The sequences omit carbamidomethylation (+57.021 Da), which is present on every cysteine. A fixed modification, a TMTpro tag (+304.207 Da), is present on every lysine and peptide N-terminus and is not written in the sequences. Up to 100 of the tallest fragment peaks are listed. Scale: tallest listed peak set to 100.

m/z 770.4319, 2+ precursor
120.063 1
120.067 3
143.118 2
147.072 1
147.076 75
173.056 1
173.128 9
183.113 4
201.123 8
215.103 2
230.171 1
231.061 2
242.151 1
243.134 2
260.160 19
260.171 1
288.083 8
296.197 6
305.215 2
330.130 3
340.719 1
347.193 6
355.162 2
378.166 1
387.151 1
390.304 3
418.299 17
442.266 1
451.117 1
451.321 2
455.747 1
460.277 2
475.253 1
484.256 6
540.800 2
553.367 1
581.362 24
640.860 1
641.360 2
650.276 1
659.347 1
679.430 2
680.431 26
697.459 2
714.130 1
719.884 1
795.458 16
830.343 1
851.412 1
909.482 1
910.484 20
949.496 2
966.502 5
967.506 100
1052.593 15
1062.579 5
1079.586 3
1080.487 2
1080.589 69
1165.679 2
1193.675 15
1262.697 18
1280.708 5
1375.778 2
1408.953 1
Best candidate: IYVDDGLISLQ
Chance of being right: 99%
Could also be: nothing close
Modifications: only the fixed ones
Molecular formula: C64[13C]7H115N13[15N]2O22
Precursor error: -1.6 ppm
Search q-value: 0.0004
Protein: Pyruvate kinase PKM (Pkm, P52480)
Position in protein: 174-184
Taxon: Mus musculus
Specificity: one end was not made by the enzyme
Order not shown by the fragments: none
Marked peaks: 147.076 = y1+, 173.056 = int(DG), 173.128 = int(IS-CO), 183.113 = int(IS-H2O), 201.123 = int(IS), 215.103 = int(VD), 231.061 = int(DD), 242.151 = y2-H2O+, 243.134 = y2-NH3+, 260.160 = y2+, 288.083 = int(DDG), 305.215 = intact tag, 330.130 = int(VDD), 347.193 = y3+, 378.166 = int(YVD), 387.151 = int(VDDG), 390.304 = a1+, 418.299 = b1+, 442.266 = y4-H2O+, 460.277 = y4+, 553.367 = a2+, 581.362 = b2+, 680.431 = b3+, 795.458 = b4+, 910.484 = b5+, 949.496 = b6-H2O+, 967.506 = b6+, 1052.593 = a7+, 1062.579 = b7-H2O+, 1080.589 = b7+, 1165.679 = a8+, 1193.675 = b8+, 1262.697 = b9-H2O+, 1280.708 = b9+, 1375.778 = b10-H2O+

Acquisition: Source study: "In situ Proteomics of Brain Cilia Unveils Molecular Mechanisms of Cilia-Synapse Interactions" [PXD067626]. The sample derives from Mus musculus. Cleavage enzyme: trypsin. Fragmentation technique: HCD.